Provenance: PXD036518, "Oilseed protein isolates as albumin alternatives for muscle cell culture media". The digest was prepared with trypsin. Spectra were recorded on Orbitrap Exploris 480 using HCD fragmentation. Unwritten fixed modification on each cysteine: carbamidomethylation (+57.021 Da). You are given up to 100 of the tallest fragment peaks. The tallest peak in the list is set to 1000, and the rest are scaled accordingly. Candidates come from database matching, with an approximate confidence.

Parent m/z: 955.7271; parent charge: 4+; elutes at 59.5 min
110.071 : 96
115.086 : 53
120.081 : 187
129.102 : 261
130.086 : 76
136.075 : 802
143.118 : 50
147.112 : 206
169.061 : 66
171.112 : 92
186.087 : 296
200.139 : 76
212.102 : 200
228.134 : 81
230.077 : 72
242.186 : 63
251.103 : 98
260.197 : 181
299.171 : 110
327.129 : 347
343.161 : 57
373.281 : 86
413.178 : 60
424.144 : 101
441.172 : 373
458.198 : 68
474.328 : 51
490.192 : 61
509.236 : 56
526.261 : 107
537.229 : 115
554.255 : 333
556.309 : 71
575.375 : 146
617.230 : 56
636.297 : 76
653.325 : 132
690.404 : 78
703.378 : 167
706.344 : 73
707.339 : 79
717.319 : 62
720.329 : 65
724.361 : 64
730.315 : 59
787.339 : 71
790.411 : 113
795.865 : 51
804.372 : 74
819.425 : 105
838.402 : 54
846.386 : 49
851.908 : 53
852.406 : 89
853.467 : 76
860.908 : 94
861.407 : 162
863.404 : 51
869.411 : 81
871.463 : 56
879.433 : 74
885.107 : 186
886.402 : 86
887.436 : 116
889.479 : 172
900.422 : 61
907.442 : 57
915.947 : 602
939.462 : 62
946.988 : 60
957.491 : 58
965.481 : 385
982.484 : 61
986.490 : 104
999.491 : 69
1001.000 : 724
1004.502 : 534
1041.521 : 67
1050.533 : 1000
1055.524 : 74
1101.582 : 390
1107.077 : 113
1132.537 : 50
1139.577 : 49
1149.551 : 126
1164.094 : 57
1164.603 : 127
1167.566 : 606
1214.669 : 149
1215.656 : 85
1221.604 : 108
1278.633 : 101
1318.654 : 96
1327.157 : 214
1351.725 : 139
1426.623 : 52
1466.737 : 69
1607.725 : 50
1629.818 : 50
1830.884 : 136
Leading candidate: GQLKEFSVDYPNDNIVAVGGSYDHIFTYDTTLIK (99%)
Elemental formula: C174H259N41O56
Calculated monoisotopic mass: 3818.8679 Da
Precursor error: +3.0 ppm
Cleavages seen: 29 of 33
Observed mass: 3818.879 Da
Residues whose order the peaks leave open: G1-Q2, K4-E5, G20-S21, F26-T27
Assignments: H immonium (110.071); F immonium (120.081); y1-H2O (129.102); y1-NH3 (130.086); Y immonium (136.075); int(VA-CO) (143.118); y1 (147.112); b2-NH3 (169.061); int(VA) (171.112); b2 (186.087); int(NI-CO) (200.139); int(PN) (212.102); int(NI) (228.134); int(ND) (230.077); y2-H2O (242.186); int(SY) (251.103); y2 (260.197); b3 (299.171); int(PND) (327.129); int(DNI) (343.161); y3 (373.281); int(PNDN) (441.172); y4 (474.328); int(DYPN) (490.192); int(PNDNI) (554.255); b5 (556.309); y5 (575.375); int(PNDNIV) (653.325); y6 (690.404); b6 (703.378); b7 (790.411); b14++ (804.372); b15-H2O++ (851.908); b15-NH3++ (852.406); y7 (853.467); b15++ (860.908); b15++ iso1 (861.407); b24+++ (869.411); b8-H2O (871.463); y24+++ (885.107); y15++ (887.436); b8 (889.479); y16-NH3++ (907.442); y16++ (915.947); y25+++ (939.462); y17++ (965.481); b9-H2O (986.490); y18++ (1001.000); b9 (1004.502); y19-H2O++ (1041.521); y19++ (1050.533); y9 (1101.582); y20++ (1107.077); a10 (1139.577); b10-H2O (1149.551); y21++ (1164.094); y21++ iso1 (1164.603); b10 (1167.566); y10 (1214.669); y22++ (1221.604); y23++ (1278.633); y24-NH3++ (1318.654); y24++ (1327.157); y11 (1351.725); y12 (1466.737); b14 (1607.725); y13 (1629.818); y16 (1830.884)